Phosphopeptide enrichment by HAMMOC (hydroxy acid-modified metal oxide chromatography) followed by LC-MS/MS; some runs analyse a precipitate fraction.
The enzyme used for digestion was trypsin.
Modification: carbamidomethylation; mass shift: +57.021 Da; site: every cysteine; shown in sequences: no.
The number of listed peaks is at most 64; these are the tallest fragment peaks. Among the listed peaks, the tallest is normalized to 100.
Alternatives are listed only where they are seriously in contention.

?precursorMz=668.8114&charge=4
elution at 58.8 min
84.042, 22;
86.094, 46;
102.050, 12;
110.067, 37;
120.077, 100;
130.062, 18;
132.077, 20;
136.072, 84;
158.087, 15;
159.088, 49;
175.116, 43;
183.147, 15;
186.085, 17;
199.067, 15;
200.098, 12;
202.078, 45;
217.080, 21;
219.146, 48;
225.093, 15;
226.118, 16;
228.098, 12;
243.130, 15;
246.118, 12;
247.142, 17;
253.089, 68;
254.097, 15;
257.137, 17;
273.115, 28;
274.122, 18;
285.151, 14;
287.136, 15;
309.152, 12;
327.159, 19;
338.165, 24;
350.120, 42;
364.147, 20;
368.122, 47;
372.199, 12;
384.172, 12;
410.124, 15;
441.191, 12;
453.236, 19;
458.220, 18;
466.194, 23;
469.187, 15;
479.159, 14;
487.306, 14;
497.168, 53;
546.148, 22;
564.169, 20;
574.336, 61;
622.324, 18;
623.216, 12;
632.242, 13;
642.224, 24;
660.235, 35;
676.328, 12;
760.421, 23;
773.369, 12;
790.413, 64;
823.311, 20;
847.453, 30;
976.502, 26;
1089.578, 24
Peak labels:
immonium L/I: 86.094
y(1)-NH3+: 158.087
y(3)+++: 159.088
y(1)+: 175.116
a(2)+: 225.093
b(2)+: 253.089
b(3)-H2O+: 350.120
b(3)+: 368.122
int(SNAV): 372.199
int(PAFH): 453.236
y(3)-NH3+: 458.220
b(7)++: 469.187
b(4)-H2O+: 479.159
b(4)+: 497.168
y(4)+: 622.324
a(5)+: 632.242
b(5)-H2O+: 642.224
b(5)+: 660.235
y(5)-NH3+: 676.328
y(6)-NH3+: 773.369
y(6)+: 790.413
b(6)+: 823.311
y(7)+: 976.502
y(8)+: 1089.578
Best candidate: DHDEYYNQFSNAVLWPAFHYR
Conf.: very strong
Elemental formula: C125H162N32O35
Error: +10.6 ppm
Explained intensity: 42%
Cleavages seen: 12 of 20
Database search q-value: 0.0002